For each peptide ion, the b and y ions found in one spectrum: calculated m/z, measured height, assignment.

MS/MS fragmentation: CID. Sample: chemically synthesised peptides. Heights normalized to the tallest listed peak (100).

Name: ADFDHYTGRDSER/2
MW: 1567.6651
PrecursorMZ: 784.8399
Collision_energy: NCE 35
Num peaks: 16
391.194 14 y3
454.183 2 b8(2+)
492.231 2 y8(2+)
506.221 3 y4
560.760 100 y9(2+)
586.226 3 b5
618.274 1 y10(2+)
662.322 2 y5
691.808 51 y11(2+)
697.784 2 b12(2+)
719.343 1 y6
749.289 6 b6
820.391 1 y7
1063.459 2 b9
1178.486 12 b10
1394.561 5 b12

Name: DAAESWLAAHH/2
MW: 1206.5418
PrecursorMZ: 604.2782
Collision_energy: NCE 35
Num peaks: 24
187.071 9 b2
258.108 19 b3
274.651 19 y5(2+)
293.136 8 y2
364.173 25 y3
367.690 4 y6(2+)
387.151 19 b4
411.206 13 y7(2+)
435.210 72 y4
474.183 17 b5
475.728 25 y8(2+)
511.246 66 y9(2+)
526.743 23 b10(2+)
546.765 55 y10(2+)
548.294 81 y5
660.262 15 b6
734.373 68 y6
773.346 23 b7
821.405 100 y7
844.384 15 b8
915.421 9 b9
950.448 26 y8
1021.485 9 y9
1052.480 30 b10

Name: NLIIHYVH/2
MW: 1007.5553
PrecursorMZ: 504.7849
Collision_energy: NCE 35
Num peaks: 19
156.077 10 y1
228.134 26 b2
255.145 5 y2
278.137 4 y4(2+)
296.184 1 b5(2+)
334.679 9 y5(2+)
341.218 56 b3
377.716 4 b6(2+)
391.221 38 y6(2+)
418.208 18 y3
427.250 2 b7(2+)
447.763 13 y7(2+)
454.302 8 b4
555.267 41 y4
591.361 10 b5
668.352 100 y5
754.425 14 b6
781.436 70 y6
853.493 30 b7

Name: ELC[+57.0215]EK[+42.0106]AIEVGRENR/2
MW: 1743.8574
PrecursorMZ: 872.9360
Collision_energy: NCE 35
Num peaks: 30
289.162 14 y2
418.204 5 y3
430.223 2 y7(2+)
486.765 2 y8(2+)
522.283 3 y9(2+)
532.207 3 b4
557.776 1 b9(2+)
574.306 9 y4
586.287 4 b10(2+)
607.336 37 y10(2+)
631.327 5 y5
664.337 2 b11(2+)
671.857 7 y11(2+)
702.313 6 b5
728.859 2 b12(2+)
730.395 37 y6
751.873 10 y12(2+)
773.350 15 b6
808.415 100 y13(2+)
859.438 5 y7
886.434 4 b7
972.522 4 y8
1015.477 8 b8
1043.559 5 y9
1114.545 3 b9
1171.566 1 b10
1213.665 2 y10
1327.667 8 b11
1456.710 31 b12
1570.753 14 b13

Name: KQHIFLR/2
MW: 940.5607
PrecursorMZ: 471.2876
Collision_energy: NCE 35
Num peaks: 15
175.119 6 y1
257.161 11 b2
288.203 4 y2
327.690 2 b5(2+)
343.211 15 y5(2+)
384.232 2 b6(2+)
394.220 9 b3
407.240 22 y6(2+)
435.271 25 y3
507.304 7 b4
548.355 26 y4
654.372 2 b5
685.414 100 y5
767.456 7 b6
813.473 52 y6

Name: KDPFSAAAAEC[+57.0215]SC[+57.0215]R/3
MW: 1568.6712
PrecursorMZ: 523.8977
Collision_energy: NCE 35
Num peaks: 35
175.119 8 y1
211.594 2 y3(2+)
244.129 5 b2
288.145 4 b5(2+)
291.610 13 y4(2+)
323.663 2 b6(2+)
335.150 20 y2
341.182 2 b3
356.131 18 y5(2+)
359.182 27 b7(2+)
391.650 33 y6(2+)
394.701 51 b8(2+)
422.182 49 y3
427.168 27 y7(2+)
430.219 89 b9(2+)
462.687 13 y8(2+)
488.250 63 b4
494.740 96 b10(2+)
498.205 4 y9(2+)
574.756 40 b11(2+)
575.282 20 b5
582.212 100 y4
615.255 5 y11(2+)
618.272 33 b12(2+)
646.320 18 b6
663.782 7 y12(2+)
698.287 29 b13(2+)
711.255 86 y5
717.357 30 b7
721.295 11 y13(2+)
782.292 35 y6
788.394 40 b8
853.329 11 y7
859.431 23 b9
988.473 12 b10

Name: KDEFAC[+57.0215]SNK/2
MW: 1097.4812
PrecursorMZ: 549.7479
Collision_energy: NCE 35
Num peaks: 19
244.129 12 b2
261.156 3 y2
348.188 9 y3
363.666 1 y6(2+)
373.172 8 b3
376.158 1 b6(2+)
428.187 4 y7(2+)
476.695 6 b8(2+)
485.700 14 y8(2+)
508.218 16 y4
520.240 9 b4
579.255 16 y5
591.277 10 b5
726.324 29 y6
751.308 9 b6
838.340 9 b7
855.367 42 y7
952.383 12 b8
970.393 100 y8

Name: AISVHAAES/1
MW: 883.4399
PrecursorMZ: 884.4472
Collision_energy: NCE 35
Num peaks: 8
377.167 1 y4
508.288 14 b5
514.226 15 y5
579.325 32 b6
613.294 5 y6
650.362 31 b7
700.326 9 y7
779.405 100 b8

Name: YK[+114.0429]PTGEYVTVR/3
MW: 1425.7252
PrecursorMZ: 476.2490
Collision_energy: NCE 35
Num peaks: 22
136.074 3 Y immonium
175.119 7 y1
237.655 12 y4(2+)
274.187 14 y2
319.187 43 y5(2+)
331.169 2 b5(2+)
375.235 100 y3
383.708 4 y6(2+)
395.690 36 b6(2+)
406.208 28 b2
412.219 5 y7(2+)
462.743 18 y8(2+)
503.261 3 b3
511.269 31 y9(2+)
526.756 87 b8(2+)
577.280 16 b9(2+)
604.309 9 b4
632.338 3 y10(2+)
637.367 28 y5
661.330 6 b5
790.373 33 b6
953.436 12 b7

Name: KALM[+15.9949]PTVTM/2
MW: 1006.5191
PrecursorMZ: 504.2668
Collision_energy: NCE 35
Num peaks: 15
150.058 15 y1
251.106 63 y2
279.159 4 b5(2+)
313.223 7 b3
350.174 3 y3
379.217 1 b7(2+)
429.741 44 b8(2+)
451.222 2 y4
460.259 55 b4
548.275 55 y5
658.359 6 b6
695.310 11 y6
757.428 100 b7
808.394 2 y7
858.475 75 b8

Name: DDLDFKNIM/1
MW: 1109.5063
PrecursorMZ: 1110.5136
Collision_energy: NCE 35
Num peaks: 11
344.145 2 b3
459.172 6 b4
505.280 9 y4
606.241 22 b5
652.349 17 y5
734.336 8 b6
767.376 4 y6
848.378 36 b7
880.460 17 y7
961.463 100 b8
995.487 21 y8

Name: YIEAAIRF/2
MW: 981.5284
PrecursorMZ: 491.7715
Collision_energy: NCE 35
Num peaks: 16
166.086 8 y1
277.155 41 b2
322.187 11 y2
353.698 3 y6(2+)
406.197 14 b3
409.232 25 b7(2+)
410.240 11 y7(2+)
435.271 17 y3
477.234 13 b4
506.309 15 y4
548.271 10 b5
577.346 23 y5
661.356 6 b6
706.388 100 y6
817.457 20 b7
819.472 2 y7

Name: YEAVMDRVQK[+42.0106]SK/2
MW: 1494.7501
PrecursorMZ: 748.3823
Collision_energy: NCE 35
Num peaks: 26
234.145 9 y2
293.113 21 b2
364.150 28 b3
394.243 4 y6(2+)
404.250 21 y3
463.219 7 b4
517.277 7 y8(2+)
532.309 11 y4
566.811 13 y9(2+)
594.259 2 b5
602.329 100 y10(2+)
631.377 18 y5
666.851 12 y11(2+)
675.330 4 b11(2+)
709.286 13 b6
787.478 61 y6
865.387 14 b7
902.505 20 y7
964.456 18 b8
1033.546 47 y8
1092.514 45 b9
1132.614 11 y9
1203.651 16 y10
1262.620 43 b10
1332.694 2 y11
1349.652 21 b11

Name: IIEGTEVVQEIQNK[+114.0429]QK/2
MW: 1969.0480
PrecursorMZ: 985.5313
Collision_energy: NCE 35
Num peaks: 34
356.218 4 b3
413.239 3 b4
514.287 3 b5
517.309 19 y3
565.302 1 y8(2+)
614.836 16 y9(2+)
631.352 51 y4
643.330 9 b6
664.370 2 y10(2+)
728.891 18 y11(2+)
742.398 62 b7
759.411 62 y5
779.415 6 y12(2+)
807.926 30 y13(2+)
841.467 28 b8
848.449 2 b14(2+)
872.495 99 y6
912.479 9 b15(2+)
928.989 28 y15(2+)
969.525 19 b9
1001.537 53 y7
1098.568 35 b10
1129.596 100 y8
1211.652 44 b11
1228.664 93 y9
1327.733 33 y10
1339.710 17 b12
1453.753 7 b13
1456.775 15 y11
1557.823 4 y12
1614.845 5 y13
1695.891 10 b14
1743.887 2 y14
1823.950 3 b15